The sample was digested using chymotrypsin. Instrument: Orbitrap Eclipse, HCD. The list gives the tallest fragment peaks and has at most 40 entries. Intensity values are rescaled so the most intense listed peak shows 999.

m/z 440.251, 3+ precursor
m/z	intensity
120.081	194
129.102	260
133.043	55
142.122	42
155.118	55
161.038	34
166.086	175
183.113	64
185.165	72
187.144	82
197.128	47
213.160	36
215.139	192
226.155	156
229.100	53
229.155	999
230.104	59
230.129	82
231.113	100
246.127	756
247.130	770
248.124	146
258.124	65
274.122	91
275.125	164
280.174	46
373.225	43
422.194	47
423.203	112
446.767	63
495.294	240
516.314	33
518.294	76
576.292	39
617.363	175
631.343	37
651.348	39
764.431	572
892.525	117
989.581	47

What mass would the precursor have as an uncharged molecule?
Result 1317.731 Da; calc: (m/z − 1.00728) × 3.

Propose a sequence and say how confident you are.
1. LTDPKFVERTL (99%)

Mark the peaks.
immonium F	120.081
a2	187.144
b2-H2O	197.128
b2	215.139
int(PKF)	373.225
y7^2	446.767
y8^2	495.294
y4	518.294
y5	617.363
y6	764.431
y7	892.525
y8	989.581

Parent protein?
Ubiquitin-like modifier-activating enzyme 1 (UBA1, P22314), residues 667 to 677.

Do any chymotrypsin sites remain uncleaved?
The count is 2, after L1 and F6.

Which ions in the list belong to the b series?
b2.